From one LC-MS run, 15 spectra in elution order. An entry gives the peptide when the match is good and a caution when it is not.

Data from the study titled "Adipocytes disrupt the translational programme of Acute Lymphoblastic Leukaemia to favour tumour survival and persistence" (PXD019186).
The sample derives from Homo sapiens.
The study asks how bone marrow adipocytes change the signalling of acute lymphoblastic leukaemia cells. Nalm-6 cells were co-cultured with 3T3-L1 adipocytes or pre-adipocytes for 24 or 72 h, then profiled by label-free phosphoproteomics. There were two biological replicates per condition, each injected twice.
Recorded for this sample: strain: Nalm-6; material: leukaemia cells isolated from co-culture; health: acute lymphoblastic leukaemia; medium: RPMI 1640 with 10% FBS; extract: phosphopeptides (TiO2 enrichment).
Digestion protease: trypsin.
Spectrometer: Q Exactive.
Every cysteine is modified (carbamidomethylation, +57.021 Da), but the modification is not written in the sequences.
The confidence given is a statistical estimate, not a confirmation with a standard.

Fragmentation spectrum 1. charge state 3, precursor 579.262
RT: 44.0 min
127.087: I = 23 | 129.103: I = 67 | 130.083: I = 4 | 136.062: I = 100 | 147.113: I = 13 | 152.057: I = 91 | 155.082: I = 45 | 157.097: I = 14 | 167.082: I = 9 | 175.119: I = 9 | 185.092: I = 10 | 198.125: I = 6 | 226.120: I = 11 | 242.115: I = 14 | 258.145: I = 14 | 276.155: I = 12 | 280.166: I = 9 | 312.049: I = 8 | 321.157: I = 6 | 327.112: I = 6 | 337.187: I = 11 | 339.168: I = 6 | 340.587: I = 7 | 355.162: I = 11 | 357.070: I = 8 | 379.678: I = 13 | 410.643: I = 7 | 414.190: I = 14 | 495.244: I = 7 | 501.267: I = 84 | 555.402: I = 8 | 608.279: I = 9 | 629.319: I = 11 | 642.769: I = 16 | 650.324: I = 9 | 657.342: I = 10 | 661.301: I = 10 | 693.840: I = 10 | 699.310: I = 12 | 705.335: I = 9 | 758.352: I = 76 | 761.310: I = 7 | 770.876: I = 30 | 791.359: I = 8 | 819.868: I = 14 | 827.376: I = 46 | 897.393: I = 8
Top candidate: PGPSLSGSKS(ph)PCPQEK
Certainty: 0.95
Runners-up: none
Formula: C69H115N20O28PS | Monoisotopic mass: 1734.7648 Da | Observed mass: 1734.764 Da
Identified fragments:
m/z 147.11: y1
m/z 276.16: y2
m/z 501.27: y4
m/z 661.30: y5
m/z 758.35: y6
m/z 379.68: y6^2+
m/z 642.77: y11^2+
m/z 699.31: y12^2+
m/z 791.36: y14^2+
m/z 819.87: y15^2+
m/z 155.08: b2
m/z 339.17: b4
m/z 129.10: y1-H2O
m/z 258.15: y2-H2O
m/z 827.38: y7-H3PO4
m/z 414.19: y7-H3PO4^2+
m/z 650.32: y12-H3PO4^2+
m/z 693.84: y13-H3PO4^2+
m/z 770.88: y15-H3PO4^2+
m/z 321.16: b4-H2O
m/z 127.09: a2
m/z 157.10: PS-CO internal
m/z 167.08: PS-H2O internal
m/z 185.09: PS internal
m/z 198.13: PQ-CO internal
m/z 226.12: PQ internal
m/z 242.12: GPS internal
m/z 355.16: PQE internal

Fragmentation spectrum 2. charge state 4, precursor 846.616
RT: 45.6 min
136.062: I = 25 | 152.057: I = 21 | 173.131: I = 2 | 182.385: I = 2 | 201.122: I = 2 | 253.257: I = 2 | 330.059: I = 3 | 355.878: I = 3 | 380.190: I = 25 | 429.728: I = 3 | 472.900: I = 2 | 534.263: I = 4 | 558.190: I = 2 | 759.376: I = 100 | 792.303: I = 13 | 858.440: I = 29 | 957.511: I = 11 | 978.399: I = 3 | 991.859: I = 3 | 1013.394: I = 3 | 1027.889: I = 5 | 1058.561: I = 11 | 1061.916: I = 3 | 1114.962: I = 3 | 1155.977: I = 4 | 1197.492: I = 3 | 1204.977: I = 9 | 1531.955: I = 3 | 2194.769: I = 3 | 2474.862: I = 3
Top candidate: LSGPAELRSFNMPSLDKMDGSM(ox)PSEMES(ph)SR as its M+1 isotope
Certainty: 0.10
Runners-up: LSGPAELRSFNMPSLDKM(ox)DGSMPSEMESS(ph)R as its M+1 isotope, 0.05; LSGPAELRSFNMPSLDKMDGSMPSEM(ox)ES(ph)SR as its M+1 isotope, 0.05; LSGPAELRSFNMPSLDKM(ox)DGSMPSEMES(ph)SR as its M+1 isotope, 0.05; anything else, 0.75
Same sequence; the site is what is uncertain.
Observed mass: 3382.435 Da (M+1 peak)
Identified fragments (top candidate):
m/z 558.19: y4
m/z 201.12: b2
m/z 1058.56: b10
m/z 858.44: b16^2+
m/z 173.13: a2

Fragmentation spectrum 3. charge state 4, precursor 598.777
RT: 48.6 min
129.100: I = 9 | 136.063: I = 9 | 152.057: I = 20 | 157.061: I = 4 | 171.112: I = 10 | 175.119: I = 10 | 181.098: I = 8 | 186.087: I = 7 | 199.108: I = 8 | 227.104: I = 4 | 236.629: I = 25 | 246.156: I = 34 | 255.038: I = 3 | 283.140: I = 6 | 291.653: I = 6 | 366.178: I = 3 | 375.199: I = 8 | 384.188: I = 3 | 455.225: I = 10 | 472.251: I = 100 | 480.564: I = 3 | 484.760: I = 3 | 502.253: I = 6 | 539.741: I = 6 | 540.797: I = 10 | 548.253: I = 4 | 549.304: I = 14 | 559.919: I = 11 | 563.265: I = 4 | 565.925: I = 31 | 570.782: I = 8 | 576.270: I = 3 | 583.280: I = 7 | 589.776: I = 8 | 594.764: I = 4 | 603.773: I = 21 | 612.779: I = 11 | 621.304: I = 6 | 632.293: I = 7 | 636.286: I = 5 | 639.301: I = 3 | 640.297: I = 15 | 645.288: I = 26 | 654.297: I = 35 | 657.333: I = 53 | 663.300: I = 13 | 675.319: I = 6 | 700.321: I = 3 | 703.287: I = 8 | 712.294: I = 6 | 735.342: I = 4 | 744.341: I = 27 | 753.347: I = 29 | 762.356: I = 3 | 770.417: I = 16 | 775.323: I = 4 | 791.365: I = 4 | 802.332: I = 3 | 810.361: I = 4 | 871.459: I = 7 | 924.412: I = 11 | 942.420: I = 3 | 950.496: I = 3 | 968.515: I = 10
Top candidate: SS(ph)PVNNHHSPGQTPTLGQPEAR as its M+1 isotope
Certainty: 0.70
Runners-up: S(ph)SPVNNHHSPGQTPTLGQPEAR as its M+1 isotope, 0.15; SSPVNNHHS(ph)PGQTPTLGQPEAR as its M+1 isotope, 0.10
Same sequence; the site is what is uncertain.
Observed mass: 2391.079 Da (M+1 peak)
Identified fragments (top candidate):
m/z 175.12: y1
m/z 246.16: y2
m/z 375.20: y3
m/z 472.25: y4
m/z 236.63: y4^2+
m/z 657.33: y6
m/z 770.42: y7
m/z 871.46: y8
m/z 968.52: y9
m/z 484.76: y9^2+
m/z 255.04: b2
m/z 712.29: b13^2+
m/z 455.23: y4-NH3
m/z 583.28: y5-NH3
m/z 291.65: y5-H2O^2+
m/z 950.50: y9-H2O
m/z 157.06: b2-H3PO4
m/z 942.42: b9-H3PO4
m/z 612.78: b12-H3PO4^2+
m/z 663.30: b13-H3PO4^2+
m/z 703.29: b13-H2O^2+
m/z 762.36: b15-H3PO4^2+
m/z 802.33: b15-H2O^2+
m/z 171.11: LG internal
m/z 181.10: TP-H2O internal
m/z 186.09: GQ internal
m/z 199.11: TP internal
m/z 227.10: PE internal
m/z 283.14: PGQ internal
m/z 384.19: PGQT internal

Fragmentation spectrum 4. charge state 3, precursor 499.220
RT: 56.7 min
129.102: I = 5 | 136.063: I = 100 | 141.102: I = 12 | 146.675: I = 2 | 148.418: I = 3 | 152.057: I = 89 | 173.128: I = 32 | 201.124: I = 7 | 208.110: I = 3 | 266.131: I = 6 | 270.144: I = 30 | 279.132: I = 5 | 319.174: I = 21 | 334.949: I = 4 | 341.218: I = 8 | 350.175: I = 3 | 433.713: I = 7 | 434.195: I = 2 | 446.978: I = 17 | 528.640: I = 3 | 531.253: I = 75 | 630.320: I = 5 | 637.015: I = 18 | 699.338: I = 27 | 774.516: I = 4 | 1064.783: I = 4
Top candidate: no reliable match
Observed mass: 1494.638 Da

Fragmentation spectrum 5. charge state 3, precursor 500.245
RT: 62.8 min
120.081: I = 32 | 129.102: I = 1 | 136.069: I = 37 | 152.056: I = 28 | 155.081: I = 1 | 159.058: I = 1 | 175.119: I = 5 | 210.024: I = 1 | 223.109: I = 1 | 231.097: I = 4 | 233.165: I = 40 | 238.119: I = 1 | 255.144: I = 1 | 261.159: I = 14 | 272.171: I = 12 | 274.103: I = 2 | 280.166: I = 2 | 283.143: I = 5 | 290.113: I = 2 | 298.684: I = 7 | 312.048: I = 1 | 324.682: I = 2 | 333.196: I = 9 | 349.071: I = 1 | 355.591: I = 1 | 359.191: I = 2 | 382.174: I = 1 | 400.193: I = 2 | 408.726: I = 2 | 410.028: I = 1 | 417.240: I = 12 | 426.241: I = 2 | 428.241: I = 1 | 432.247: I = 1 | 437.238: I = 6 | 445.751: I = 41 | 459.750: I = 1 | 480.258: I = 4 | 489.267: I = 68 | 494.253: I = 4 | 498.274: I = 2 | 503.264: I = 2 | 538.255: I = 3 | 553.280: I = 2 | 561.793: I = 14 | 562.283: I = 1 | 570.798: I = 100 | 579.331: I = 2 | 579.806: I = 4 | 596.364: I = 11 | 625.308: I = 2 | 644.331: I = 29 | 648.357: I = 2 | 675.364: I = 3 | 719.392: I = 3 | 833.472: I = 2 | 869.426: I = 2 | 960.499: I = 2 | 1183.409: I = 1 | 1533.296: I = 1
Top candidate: IFYSGPAS(ph)PARPR
Certainty: 0.99
Runners-up: none
Formula: C65H100N19O20P | Monoisotopic mass: 1497.7130 Da | Observed mass: 1497.713 Da
Identified fragments:
m/z 175.12: y1
m/z 272.17: y2
m/z 596.36: y5
m/z 298.68: y5^2+
m/z 538.26: y10^2+
m/z 261.16: b2
m/z 255.14: y2-NH3
m/z 579.33: y5-NH3
m/z 333.20: y6-H3PO4^2+
m/z 833.47: y8-H3PO4
m/z 417.24: y8-H3PO4^2+
m/z 445.75: y9-H3PO4^2+
m/z 489.27: y10-H3PO4^2+
m/z 570.80: y11-H3PO4^2+
m/z 644.33: y12-H3PO4^2+
m/z 233.17: a2
m/z 155.08: GP internal
m/z 120.08: imm. F

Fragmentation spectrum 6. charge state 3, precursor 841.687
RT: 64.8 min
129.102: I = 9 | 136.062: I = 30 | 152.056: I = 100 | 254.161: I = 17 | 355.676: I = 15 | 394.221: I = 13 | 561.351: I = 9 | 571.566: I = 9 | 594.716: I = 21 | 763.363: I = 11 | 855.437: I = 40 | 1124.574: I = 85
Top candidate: RPAS(ph)PS(ph)S(ph)PEHLPATPAESPAQR
Certainty: 0.55
Runners-up: anything else, 0.45
Observed mass: 2522.039 Da
Identified fragments:
m/z 855.44: y8
m/z 1124.57: y11
m/z 254.16: b2
m/z 394.22: b4-H3PO4
m/z 594.72: b10-H3PO4^2+

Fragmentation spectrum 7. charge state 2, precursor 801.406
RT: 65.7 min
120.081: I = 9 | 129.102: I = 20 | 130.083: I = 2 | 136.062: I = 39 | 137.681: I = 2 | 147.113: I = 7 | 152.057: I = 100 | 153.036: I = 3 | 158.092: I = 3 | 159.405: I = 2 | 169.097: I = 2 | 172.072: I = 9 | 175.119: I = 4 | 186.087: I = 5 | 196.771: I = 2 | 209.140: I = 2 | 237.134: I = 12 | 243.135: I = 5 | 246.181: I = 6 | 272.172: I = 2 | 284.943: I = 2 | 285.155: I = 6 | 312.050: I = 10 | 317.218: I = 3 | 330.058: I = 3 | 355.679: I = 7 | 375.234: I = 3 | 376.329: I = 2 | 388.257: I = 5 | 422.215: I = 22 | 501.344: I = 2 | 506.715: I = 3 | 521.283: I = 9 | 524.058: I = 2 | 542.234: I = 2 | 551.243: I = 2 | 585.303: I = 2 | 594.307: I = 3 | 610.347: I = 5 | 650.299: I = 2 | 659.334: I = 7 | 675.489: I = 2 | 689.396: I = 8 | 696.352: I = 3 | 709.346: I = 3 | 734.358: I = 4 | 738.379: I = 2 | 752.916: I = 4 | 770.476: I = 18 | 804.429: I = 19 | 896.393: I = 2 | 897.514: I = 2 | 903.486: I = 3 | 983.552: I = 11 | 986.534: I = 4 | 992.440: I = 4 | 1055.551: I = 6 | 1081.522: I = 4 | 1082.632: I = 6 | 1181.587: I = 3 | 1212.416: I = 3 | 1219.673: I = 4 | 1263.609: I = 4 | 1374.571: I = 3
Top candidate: NAVHVSGS(ph)PTALAAVK
Certainty: 0.70
Runners-up: NAVHVS(ph)GSPTALAAVK, 0.30
Same sequence; the site is what is uncertain.
Observed mass: 1600.797 Da
Identified fragments (top candidate):
m/z 147.11: y1
m/z 246.18: y2
m/z 317.22: y3
m/z 388.26: y4
m/z 501.34: y5
m/z 770.48: y8
m/z 1081.52: y11
m/z 659.33: y13^2+
m/z 186.09: b2
m/z 285.16: b3
m/z 422.22: b4
m/z 521.28: b5
m/z 551.24: b11^2+
m/z 129.10: y1-H2O
m/z 983.55: y11-H3PO4
m/z 1082.63: y12-H3PO4
m/z 1219.67: y13-H3PO4
m/z 610.35: y13-H3PO4^2+
m/z 734.36: b8-H3PO4
m/z 506.72: b10-H2O^2+
m/z 542.23: b11-H2O^2+
m/z 594.31: b13-H3PO4^2+
m/z 158.09: a2

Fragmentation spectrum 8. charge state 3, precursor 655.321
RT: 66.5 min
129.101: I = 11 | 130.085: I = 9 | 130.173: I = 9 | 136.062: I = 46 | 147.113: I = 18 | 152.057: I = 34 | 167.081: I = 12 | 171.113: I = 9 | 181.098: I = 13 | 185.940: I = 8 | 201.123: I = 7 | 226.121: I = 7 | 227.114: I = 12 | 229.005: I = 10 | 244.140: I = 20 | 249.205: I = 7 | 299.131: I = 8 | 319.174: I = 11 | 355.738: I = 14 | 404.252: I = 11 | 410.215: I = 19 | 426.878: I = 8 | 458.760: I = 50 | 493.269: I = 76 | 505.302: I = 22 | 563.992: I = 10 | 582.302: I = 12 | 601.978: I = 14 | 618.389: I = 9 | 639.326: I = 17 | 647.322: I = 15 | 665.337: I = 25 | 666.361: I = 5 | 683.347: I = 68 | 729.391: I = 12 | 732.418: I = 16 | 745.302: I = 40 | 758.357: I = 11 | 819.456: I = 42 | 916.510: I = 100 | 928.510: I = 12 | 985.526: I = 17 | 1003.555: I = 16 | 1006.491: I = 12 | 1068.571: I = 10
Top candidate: SRPSPGTPTS(ph)PSNLTSGLK
Certainty: 0.80
Runners-up: SRPSPGTPT(ph)SPSNLTSGLK, 0.10
Same sequence; the site is what is uncertain.
Observed mass: 1962.941 Da
Identified fragments (top candidate):
m/z 147.11: y1
m/z 404.25: y4
m/z 505.30: y5
m/z 618.39: y6
m/z 732.42: y7
m/z 819.46: y8
m/z 916.51: y9
m/z 458.76: y9^2+
m/z 244.14: b2
m/z 582.30: b6
m/z 683.35: b7
m/z 129.10: y1-H2O
m/z 130.09: y1-NH3
m/z 985.53: y10-H3PO4
m/z 493.27: y10-H3PO4^2+
m/z 227.11: b2-NH3
m/z 410.22: b4-H2O
m/z 665.34: b7-H2O
m/z 171.11: GL internal

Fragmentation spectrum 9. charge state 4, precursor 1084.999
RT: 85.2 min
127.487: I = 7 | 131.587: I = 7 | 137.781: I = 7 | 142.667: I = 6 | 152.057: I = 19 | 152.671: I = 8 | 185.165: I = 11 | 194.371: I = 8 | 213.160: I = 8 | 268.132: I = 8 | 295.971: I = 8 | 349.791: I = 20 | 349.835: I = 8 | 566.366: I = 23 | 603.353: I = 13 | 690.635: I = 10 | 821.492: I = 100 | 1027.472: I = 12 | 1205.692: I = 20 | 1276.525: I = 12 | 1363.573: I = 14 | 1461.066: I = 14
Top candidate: VLPS(ph)ISLS(ph)PGPQPPKS(ph)PGPHSEEEDEAEPSTVPGTPPPKK
Certainty: 0.15
Runners-up: VLPSIS(ph)LS(ph)PGPQPPKS(ph)PGPHSEEEDEAEPSTVPGTPPPKK, 0.10; VLPSISLS(ph)PGPQPPKS(ph)PGPHS(ph)EEEDEAEPSTVPGTPPPKK, 0.10; anything else, 0.65
Same sequence; the site is what is uncertain.
Observed mass: 4335.967 Da
Identified fragments (top candidate):
m/z 566.37: y5
m/z 821.49: y8
m/z 1205.69: y12
m/z 603.35: y12^2+
m/z 213.16: b2
m/z 185.17: a2

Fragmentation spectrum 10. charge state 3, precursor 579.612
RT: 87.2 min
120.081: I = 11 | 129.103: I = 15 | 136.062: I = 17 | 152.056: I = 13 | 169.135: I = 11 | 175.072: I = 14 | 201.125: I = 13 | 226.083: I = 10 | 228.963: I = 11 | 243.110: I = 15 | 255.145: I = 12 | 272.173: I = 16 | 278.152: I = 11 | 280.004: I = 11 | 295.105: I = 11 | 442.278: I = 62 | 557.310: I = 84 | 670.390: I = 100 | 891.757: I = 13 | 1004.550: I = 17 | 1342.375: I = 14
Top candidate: SSNQSISS(ph)PVLDAVPR
Certainty: 0.50
Runners-up: SSNQSIS(ph)SPVLDAVPR, 0.20; SSNQS(ph)ISSPVLDAVPR, 0.15; anything else, 0.15
Same sequence; the site is what is uncertain.
Observed mass: 1735.814 Da
Identified fragments (top candidate):
m/z 272.17: y2
m/z 442.28: y4
m/z 557.31: y5
m/z 670.39: y6
m/z 175.07: b2
m/z 255.15: y2-NH3
m/z 201.13: SI internal
m/z 243.11: NQ internal

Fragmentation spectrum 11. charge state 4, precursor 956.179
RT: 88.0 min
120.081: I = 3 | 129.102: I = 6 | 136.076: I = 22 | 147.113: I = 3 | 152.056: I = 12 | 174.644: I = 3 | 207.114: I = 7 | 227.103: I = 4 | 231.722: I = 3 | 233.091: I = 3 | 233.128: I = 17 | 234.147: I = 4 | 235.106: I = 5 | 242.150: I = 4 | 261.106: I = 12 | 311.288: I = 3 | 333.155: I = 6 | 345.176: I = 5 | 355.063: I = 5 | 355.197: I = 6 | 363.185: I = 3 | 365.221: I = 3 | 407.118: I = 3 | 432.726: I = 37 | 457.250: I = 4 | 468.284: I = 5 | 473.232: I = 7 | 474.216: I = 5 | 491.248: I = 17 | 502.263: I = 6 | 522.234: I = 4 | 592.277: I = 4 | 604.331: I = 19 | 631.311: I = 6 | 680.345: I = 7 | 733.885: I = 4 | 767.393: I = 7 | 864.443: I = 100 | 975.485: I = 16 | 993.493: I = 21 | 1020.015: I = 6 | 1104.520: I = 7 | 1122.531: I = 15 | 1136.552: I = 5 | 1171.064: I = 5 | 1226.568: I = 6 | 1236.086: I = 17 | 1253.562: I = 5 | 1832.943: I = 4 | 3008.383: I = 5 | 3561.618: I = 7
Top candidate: YAQGFLPEKLPQQDHTTTTDS(ph)EMEEPYLQESK as its M+1 isotope
Certainty: 0.50
Runners-up: YAQGFLPEKLPQQDHTTT(ph)TDSEMEEPYLQESK as its M+1 isotope, 0.10; YAQGFLPEKLPQQDHTT(ph)TTDSEMEEPYLQESK as its M+1 isotope, 0.10; YAQGFLPEKLPQQDHT(ph)TTTDSEMEEPYLQESK as its M+1 isotope, 0.10; anything else, 0.20
Same sequence; the site is what is uncertain.
Observed mass: 3820.687 Da (M+1 peak)
Identified fragments (top candidate):
m/z 147.11: y1
m/z 234.15: y2
m/z 363.19: y3
m/z 491.25: y4
m/z 604.33: y5
m/z 767.39: y6
m/z 864.44: y7
m/z 432.73: y7^2+
m/z 993.49: y8
m/z 1122.53: y9
m/z 1253.56: y10
m/z 235.11: b2
m/z 680.35: b6
m/z 1136.55: b20^2+
m/z 129.10: y1-H2O
m/z 345.18: y3-H2O
m/z 473.23: y4-H2O
m/z 474.22: y4-NH3
m/z 975.49: y8-H2O
m/z 1104.52: y9-H2O
m/z 1020.02: b18-NH3^2+
m/z 1171.06: b21-H3PO4^2+
m/z 207.11: a2
m/z 227.10: PE internal
m/z 242.15: LQ internal
m/z 333.16: QGF internal
m/z 355.20: PEK internal
m/z 468.28: LPEK internal
m/z 502.26: PYLQ internal
m/z 631.31: PYLQE internal
m/z 120.08: imm. F
m/z 136.08: imm. Y

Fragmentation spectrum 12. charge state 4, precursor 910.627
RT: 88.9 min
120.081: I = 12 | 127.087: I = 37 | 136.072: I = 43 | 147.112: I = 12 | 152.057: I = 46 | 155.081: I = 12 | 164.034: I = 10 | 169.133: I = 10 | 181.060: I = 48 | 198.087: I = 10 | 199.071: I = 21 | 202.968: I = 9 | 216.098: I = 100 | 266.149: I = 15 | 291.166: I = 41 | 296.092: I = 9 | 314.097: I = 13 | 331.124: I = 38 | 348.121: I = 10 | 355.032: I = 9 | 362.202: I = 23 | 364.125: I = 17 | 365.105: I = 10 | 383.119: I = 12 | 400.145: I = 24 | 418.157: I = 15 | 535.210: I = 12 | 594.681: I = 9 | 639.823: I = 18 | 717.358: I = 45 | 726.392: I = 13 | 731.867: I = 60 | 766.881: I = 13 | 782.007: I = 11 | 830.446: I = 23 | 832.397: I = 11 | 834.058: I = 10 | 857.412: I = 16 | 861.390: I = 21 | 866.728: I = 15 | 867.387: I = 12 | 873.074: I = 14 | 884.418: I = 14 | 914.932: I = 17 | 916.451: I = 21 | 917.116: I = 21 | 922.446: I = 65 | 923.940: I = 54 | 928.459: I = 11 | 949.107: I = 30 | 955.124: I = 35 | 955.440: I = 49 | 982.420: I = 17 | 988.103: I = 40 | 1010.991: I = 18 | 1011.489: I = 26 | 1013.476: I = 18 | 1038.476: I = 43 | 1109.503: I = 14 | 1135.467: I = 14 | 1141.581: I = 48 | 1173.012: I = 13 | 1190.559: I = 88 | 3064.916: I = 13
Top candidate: SQDSYPVS(ph)PRPFSS(ph)PSMS(ph)PSHGMNIHNLASGK
Certainty: 0.50
Runners-up: SQDSYPVS(ph)PRPFSS(ph)PS(ph)MSPSHGMNIHNLASGK, 0.15; SQDSYPVS(ph)PRPFS(ph)SPSMS(ph)PSHGMNIHNLASGK, 0.10; anything else, 0.25
Same sequence; the site is what is uncertain.
Observed mass: 3638.479 Da
Identified fragments (top candidate):
m/z 147.11: y1
m/z 291.17: y3
m/z 362.20: y4
m/z 726.39: y7
m/z 1141.58: y11
m/z 639.82: y12^2+
m/z 731.87: y14^2+
m/z 216.10: b2
m/z 331.12: b3
m/z 418.16: b4
m/z 923.94: y18-H3PO4^2+
m/z 1173.01: y22-H3PO4^2+
m/z 198.09: b2-H2O
m/z 199.07: b2-NH3
m/z 314.10: b3-NH3
m/z 400.15: b4-H2O
m/z 364.13: PVS(ph) internal
m/z 120.08: imm. F

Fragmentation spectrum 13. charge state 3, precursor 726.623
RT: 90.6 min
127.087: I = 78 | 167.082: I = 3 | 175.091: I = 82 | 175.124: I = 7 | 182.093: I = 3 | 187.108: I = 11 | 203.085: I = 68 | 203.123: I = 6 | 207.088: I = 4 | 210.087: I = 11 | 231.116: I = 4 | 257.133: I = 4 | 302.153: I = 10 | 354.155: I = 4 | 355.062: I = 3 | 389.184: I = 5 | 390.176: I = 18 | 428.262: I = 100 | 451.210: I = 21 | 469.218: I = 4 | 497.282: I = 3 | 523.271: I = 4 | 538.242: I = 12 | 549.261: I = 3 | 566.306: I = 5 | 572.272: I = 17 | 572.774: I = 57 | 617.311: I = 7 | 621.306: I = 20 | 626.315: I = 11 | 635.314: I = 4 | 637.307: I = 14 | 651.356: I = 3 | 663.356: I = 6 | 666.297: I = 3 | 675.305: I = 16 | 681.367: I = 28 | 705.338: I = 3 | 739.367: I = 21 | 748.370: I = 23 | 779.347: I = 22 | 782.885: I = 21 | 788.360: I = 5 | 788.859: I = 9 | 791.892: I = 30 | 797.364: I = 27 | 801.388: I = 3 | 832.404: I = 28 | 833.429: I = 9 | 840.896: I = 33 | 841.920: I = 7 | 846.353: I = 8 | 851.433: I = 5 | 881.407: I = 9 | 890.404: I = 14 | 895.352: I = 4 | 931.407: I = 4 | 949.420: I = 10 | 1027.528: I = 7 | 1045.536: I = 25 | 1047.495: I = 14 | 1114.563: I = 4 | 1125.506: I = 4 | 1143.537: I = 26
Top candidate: AMVSPFHS(ph)PPST(ph)PSS(ph)PGVR
Certainty: 0.55
Runners-up: AMVSPFHS(ph)PPS(ph)TPSS(ph)PGVR, 0.25; anything else, 0.20
Same sequence; the site is what is uncertain.
Observed mass: 2176.847 Da
Identified fragments (top candidate):
m/z 428.26: y4
m/z 779.35: y7
m/z 390.18: y7^2+
m/z 895.35: y15^2+
m/z 203.09: b2
m/z 302.15: b3
m/z 389.18: b4
m/z 497.28: y5-H3PO4
m/z 681.37: y7-H3PO4
m/z 949.42: y9-H3PO4
m/z 846.35: y15-H3PO4^2+
m/z 175.09: a2
m/z 469.22: SPFH internal

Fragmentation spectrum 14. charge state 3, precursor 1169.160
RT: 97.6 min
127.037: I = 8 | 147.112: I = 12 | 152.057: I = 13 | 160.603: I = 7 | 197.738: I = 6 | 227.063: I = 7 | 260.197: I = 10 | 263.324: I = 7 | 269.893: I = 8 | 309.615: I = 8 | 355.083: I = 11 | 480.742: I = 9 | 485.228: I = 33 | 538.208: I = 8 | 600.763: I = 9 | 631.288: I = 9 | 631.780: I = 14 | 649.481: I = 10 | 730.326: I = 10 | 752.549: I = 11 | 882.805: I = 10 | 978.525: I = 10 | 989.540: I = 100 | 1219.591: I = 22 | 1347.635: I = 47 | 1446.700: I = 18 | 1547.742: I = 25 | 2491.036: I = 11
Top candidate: EDVPVEMSNGEPGCHY(ph)FEQLHYNDMWLK as its M+1 isotope
Certainty: 0.25
Runners-up: EDVPVEMS(ph)NGEPGCHYFEQLHYNDMWLK as its M+1 isotope, 0.25; EDVPVEMS(ph)N(deam)GEPGCHYFEQLHYNDMWLK, 0.05; anything else, 0.45
Observed mass: 3504.458 Da (M+1 peak)
Identified fragments (top candidate):
m/z 147.11: y1
m/z 260.20: y2
m/z 485.23: y7^2+
m/z 1219.59: y9
m/z 227.06: b2-H2O

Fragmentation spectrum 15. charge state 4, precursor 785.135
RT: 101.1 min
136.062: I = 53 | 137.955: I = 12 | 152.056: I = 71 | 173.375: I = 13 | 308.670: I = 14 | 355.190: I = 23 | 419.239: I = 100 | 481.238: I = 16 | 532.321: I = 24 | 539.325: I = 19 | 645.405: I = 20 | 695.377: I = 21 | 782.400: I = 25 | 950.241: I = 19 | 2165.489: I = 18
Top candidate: PGPTQTLSPN(deam)GENNNDIIQDNNGTIIPFR
Certainty: 0.25
Runners-up: PGPTQTLSPNGENNNDIIQDNN(deam)GTIIPFR, 0.15; anything else, 0.60
Observed mass: 3136.511 Da
Identified fragments (top candidate):
m/z 419.24: y3
m/z 532.32: y4
m/z 645.41: y5
m/z 481.24: b5
m/z 782.40: b8